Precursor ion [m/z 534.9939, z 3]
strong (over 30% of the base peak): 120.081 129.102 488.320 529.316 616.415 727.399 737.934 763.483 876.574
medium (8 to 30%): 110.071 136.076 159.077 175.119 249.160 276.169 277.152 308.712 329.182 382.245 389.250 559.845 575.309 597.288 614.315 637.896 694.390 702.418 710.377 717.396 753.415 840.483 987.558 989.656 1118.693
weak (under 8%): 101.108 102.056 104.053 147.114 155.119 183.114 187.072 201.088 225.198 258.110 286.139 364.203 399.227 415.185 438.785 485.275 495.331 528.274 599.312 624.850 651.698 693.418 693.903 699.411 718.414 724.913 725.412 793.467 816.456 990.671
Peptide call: KAEGVEIIFKVITR (near certain, 99%)
Mods: none; Chemical formula: C74H127N19O20; Theoretical neutral mass: 1601.9505 Da; Intensity explained: 71%; Bonds covered: 12 of 13; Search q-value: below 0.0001; Species: Akkermansia muciniphila
Explained peaks:
175.119,y1
276.169,y2
389.250,y3
488.320,y4
616.415,y5
308.712,y5++
763.483,y6
382.245,y6++
876.574,y7
438.785,y7++
989.656,y8
495.331,y8++
1118.693,y9
559.845,y9++
637.896,y11++
702.418,y12++
737.934,y13++
329.182,b3
485.275,b5
614.315,b6
727.399,b7
364.203,b7++
840.483,b8
987.558,b9
693.418,y12-H2O++
693.903,y12-NH3++
183.114,b2-NH3
597.288,b6-NH3
710.377,b7-NH3
101.108,a1
529.316,parent-NH3+++
159.077,internal EG-CO
187.072,internal EG
201.088,internal AE
258.110,internal AEG
286.139,internal EGV
399.227,internal GVEI
415.185,internal EGVE
102.056,E immonium
120.081,F immonium

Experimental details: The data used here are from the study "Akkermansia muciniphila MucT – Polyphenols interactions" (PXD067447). Species of origin: Akkermansia muciniphila ATCC BAA-835. Sample conditions: strain: MucT (ATCC BAA-835); material: cells; medium: basal medium; treatment: vehicle control; time: 12 h. The peptides come from proteins digested with trypsin. Setup: Orbitrap Exploris 480, HCD.